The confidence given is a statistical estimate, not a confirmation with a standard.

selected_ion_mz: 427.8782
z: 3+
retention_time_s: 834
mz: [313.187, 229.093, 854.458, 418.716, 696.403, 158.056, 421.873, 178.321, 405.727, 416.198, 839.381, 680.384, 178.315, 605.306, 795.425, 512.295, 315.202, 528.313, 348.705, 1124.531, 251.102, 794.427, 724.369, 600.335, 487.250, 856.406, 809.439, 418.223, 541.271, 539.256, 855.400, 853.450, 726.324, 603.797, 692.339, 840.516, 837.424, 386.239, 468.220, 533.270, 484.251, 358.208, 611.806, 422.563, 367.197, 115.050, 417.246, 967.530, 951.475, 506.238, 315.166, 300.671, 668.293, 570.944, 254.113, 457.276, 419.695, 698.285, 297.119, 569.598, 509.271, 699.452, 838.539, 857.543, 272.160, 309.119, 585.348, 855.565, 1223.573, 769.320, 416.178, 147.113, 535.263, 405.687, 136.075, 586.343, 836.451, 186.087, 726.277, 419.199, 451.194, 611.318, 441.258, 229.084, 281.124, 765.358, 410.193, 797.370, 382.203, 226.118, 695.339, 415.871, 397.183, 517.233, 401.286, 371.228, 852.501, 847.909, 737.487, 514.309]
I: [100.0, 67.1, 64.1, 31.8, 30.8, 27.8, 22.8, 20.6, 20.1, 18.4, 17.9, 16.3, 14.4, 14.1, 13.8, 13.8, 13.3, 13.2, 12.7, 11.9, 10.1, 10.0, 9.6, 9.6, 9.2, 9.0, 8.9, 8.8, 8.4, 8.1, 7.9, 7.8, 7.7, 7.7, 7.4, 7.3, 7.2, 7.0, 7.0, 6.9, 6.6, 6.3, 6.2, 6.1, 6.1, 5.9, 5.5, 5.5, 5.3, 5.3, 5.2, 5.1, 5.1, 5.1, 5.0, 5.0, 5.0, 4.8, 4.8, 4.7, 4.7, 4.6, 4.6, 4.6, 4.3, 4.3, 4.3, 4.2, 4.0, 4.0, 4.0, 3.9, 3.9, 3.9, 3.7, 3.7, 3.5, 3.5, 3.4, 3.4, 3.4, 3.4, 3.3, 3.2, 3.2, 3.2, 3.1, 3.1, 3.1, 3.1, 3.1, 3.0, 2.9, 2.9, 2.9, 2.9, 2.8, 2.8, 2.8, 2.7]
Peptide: EANDNHALIER (confidence 90%)
Mods: none
Chemical formula: C52H84N18O20
Calculated monoisotopic mass: 1280.6109 Da
Share of listed intensity explained: 10%
Backbone bonds with an ion: 7 of 10
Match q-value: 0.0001
Residues whose order the peaks leave open: E1-A2, N5-H6, I9-E10
Explained peaks:
417.246	y3+
484.251	y8++
541.271	y9++
514.309	z4+
585.348	z5+
836.451	z7+
951.475	z8+
698.285	c6+
769.320	c7+
1124.531	c10+
418.223	y7-NH3++
297.119	b3-H2O+
421.873	precursor-H2O+++

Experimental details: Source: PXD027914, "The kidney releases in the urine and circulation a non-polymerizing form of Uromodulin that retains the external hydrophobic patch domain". Sample conditions: organism: Homo sapiens; method: Orbitrap Fusion Lumos, trypsin digest, EThcD. The enzyme used for digestion was trypsin. The experiment used EThcD for fragmentation.